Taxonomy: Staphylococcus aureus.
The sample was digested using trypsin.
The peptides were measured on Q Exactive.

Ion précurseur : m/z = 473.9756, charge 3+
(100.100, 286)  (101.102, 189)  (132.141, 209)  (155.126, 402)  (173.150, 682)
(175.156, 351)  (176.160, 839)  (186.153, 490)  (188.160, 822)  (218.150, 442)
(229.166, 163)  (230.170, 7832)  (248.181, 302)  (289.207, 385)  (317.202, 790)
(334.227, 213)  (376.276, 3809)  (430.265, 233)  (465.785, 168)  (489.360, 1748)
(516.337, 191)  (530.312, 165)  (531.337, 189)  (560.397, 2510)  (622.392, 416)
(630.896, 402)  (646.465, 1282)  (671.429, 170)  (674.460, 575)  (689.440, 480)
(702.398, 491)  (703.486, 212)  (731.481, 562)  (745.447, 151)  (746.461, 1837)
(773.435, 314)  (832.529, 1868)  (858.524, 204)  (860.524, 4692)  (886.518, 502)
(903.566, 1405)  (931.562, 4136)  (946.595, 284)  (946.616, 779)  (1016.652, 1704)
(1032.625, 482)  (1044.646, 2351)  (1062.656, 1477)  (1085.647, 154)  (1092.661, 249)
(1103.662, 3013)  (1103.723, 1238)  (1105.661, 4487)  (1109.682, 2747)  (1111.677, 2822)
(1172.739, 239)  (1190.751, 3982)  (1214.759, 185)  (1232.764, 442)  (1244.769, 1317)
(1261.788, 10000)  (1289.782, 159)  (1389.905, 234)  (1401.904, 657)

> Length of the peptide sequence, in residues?
Residues: 7.

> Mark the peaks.
y1 (376.276), y2 (489.360), y3 (560.397), y4 (689.440), y5 (746.461), y6 (1103.723), b1 (317.202), b2 (674.460), b3 (731.481), b4 (860.524), b5 (931.562), b6 (1044.646), y4-H2O (671.429), a1 (289.207), a2 (646.465), a3 (703.486), a4 (832.529), a5 (903.566), a6 (1016.652), cleaved tag (230.170)

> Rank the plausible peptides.
(tmt)-SK(tmt)GEAIK(tmt)
Conf.: highly likely
Also possible: (tmt)-SK(tmt)GEALK(tmt), less likely
These differ only by I and L, which have the same mass.

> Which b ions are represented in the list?
b1, b2, b3, b4, b5 and b6.

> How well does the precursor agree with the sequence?
Compared with the calculated m/z (473.9761), the error amounts to -1.1 ppm.

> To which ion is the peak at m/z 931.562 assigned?
What appears at m/z 931.562 is b5, namely the first 5 residues (SKGEA), charge 1+.

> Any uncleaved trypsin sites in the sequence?
It contains 1, located after K2.